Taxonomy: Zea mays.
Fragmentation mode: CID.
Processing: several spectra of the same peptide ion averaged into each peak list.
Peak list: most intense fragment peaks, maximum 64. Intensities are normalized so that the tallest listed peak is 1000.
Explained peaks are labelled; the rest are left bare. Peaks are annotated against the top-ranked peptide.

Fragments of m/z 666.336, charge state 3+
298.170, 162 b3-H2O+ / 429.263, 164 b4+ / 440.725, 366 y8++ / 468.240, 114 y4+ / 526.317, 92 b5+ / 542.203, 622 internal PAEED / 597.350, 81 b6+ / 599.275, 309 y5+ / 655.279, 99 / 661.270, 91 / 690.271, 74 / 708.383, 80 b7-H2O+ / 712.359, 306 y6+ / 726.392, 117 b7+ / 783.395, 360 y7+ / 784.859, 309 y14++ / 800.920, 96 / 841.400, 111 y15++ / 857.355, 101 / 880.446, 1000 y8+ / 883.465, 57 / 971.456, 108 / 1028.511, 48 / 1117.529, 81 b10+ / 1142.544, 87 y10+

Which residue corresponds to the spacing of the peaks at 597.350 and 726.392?
A gap of 129.042 fits glutamate (E), residue mass 129.043.

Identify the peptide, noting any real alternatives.
1. TTILPAEEDFPAIMSSFK (0.99)